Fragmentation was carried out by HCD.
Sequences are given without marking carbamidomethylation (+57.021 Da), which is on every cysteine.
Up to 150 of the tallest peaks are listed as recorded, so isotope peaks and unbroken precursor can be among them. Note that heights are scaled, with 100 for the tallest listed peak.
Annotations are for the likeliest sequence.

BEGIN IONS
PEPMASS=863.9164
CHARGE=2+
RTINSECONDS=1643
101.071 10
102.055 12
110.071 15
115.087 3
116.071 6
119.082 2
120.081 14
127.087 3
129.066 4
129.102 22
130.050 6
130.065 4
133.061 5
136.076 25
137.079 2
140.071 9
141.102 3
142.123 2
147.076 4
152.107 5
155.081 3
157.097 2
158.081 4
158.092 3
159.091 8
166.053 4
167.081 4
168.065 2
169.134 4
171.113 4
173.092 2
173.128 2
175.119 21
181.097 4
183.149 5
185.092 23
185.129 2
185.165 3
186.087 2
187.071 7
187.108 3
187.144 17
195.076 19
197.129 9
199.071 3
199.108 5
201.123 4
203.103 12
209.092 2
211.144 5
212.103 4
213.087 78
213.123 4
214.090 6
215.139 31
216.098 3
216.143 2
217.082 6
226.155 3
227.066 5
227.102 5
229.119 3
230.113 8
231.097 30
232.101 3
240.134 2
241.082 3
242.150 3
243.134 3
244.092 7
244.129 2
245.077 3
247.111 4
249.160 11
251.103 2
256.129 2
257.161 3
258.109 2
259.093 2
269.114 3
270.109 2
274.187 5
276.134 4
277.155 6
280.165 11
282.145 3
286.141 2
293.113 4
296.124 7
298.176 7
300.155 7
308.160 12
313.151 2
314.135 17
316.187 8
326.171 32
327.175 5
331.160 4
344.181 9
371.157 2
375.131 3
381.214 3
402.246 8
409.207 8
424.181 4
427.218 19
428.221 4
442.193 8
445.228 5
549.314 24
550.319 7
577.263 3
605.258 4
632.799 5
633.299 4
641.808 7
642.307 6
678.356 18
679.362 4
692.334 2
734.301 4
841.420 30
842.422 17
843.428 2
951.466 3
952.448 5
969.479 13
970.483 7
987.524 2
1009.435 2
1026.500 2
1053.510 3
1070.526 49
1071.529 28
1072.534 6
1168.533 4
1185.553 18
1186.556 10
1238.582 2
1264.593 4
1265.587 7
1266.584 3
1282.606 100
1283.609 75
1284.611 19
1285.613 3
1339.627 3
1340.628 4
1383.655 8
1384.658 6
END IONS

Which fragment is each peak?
{"175.119": "y1", "274.187": "y2", "402.246": "y3", "549.314": "y4", "678.356": "y5", "841.420": "y6", "969.479": "y7", "1070.526": "y8", "1185.553": "y9", "1282.606": "y10", "641.808": "y10(2+)", "1383.655": "y11", "692.334": "y11(2+)", "231.097": "b2", "344.181": "b3", "445.228": "b4", "158.092": "y1-NH3", "257.161": "y2-NH3", "951.466": "y7-H2O", "952.448": "y7-NH3", "1168.533": "y9-NH3", "1264.593": "y10-H2O", "1265.587": "y10-NH3", "632.799": "y10-H2O(2+)", "213.087": "b2-H2O", "326.171": "b3-H2O", "427.218": "b4-H2O", "102.055": "a1", "203.103": "a2", "316.187": "a3", "171.113": "TP-CO internal", "181.097": "TP-H2O internal", "187.144": "TL-CO internal", "197.129": "TL-H2O internal", "199.071": "DT-H2O internal", "199.108": "TP internal", "212.103": "TQ-H2O internal", "215.139": "TL internal", "217.082": "DT internal", "230.113": "TQ internal", "276.134": "FQ internal", "293.113": "YE internal", "296.124": "TPD-H2O internal", "314.135": "TPD internal", "442.193": "PDTQ internal", "605.258": "PDTQY internal", "734.301": "PDTQYE internal", "101.071": "immonium Q", "120.081": "immonium F", "136.076": "immonium Y", "137.079": "immonium Y 13C", "214.090": "b2-H2O 13C", "216.143": "TL internal 13C", "232.101": "b2 13C", "327.175": "b3-H2O 13C", "428.221": "b4-H2O 13C", "550.319": "y4 13C", "633.299": "y10-H2O(2+) 13C", "642.307": "y10(2+) 13C", "679.362": "y5 13C", "842.422": "y6 13C", "843.428": "y6 13C2", "970.483": "y7 13C", "1071.529": "y8 13C", "1072.534": "y8 13C2", "1186.556": "y9 13C", "1266.584": "y10-NH3 13C", "1283.609": "y10 13C", "1284.611": "y10 13C2", "1285.613": "y10 13C3", "1384.658": "y11 13C"}

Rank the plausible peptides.
ETLTPDTQYEFQVR
Estimated probability: 99%

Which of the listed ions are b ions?
b2, b3 and b4.

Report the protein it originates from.
Interleukin-2 receptor subunit beta (IL2RB, P14784), residues 196 to 209.

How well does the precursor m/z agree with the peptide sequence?
Computed m/z 863.9178, giving -1.6 ppm error.